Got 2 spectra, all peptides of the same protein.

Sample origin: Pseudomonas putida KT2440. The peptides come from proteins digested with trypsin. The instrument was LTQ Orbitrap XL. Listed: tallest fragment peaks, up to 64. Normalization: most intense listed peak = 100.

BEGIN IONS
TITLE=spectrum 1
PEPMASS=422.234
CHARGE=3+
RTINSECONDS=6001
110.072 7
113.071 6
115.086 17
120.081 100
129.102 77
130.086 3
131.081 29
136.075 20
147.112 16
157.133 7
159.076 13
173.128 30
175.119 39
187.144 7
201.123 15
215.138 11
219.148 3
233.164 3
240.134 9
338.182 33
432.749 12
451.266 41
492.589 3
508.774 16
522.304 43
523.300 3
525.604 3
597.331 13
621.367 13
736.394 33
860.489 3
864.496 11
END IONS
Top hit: ASLEKDVALYR
ID confidence: confident
Next best: n/a
Labelled peaks: y4 at 522.304; y3 at 451.266; y1 at 175.119; y2 at 338.182; y6 at 736.394; int(SL-CO) at 173.128; a2 at 131.081; imm Y at 136.075; int(SL) at 201.123; y10++ at 597.331; b2 at 159.076; y5 at 621.367; y7++ at 432.749; y7 at 864.496

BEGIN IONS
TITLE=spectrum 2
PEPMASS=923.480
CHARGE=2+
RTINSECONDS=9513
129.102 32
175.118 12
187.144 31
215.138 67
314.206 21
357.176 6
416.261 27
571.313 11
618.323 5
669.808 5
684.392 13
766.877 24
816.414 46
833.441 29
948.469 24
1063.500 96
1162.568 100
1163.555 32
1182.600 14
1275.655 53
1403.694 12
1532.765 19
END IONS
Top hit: TLVEQLVDDSKSDAVAR
ID confidence: confident
Next best: n/a
Labelled peaks: y11 at 1162.568; y10 at 1063.500; b2 at 215.138; y12 at 1275.655; y15++ at 816.414; a2 at 187.144; y8 at 833.441; y4 at 416.261; y14++ at 766.877; y9 at 948.469; b3 at 314.206; y14 at 1532.765; b6 at 684.392; y1 at 175.118; y13 at 1403.694; b5 at 571.313; int(VEQ) at 357.176; y6 at 618.323

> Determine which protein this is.
endopeptidase La (PP_0680, Q88Q18).

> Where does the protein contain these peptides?
ASLEKDVALYR (167-177), TLVEQLVDDSKSDAVAR (281-297).

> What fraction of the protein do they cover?
That is 28 of 812 residues, so 3%.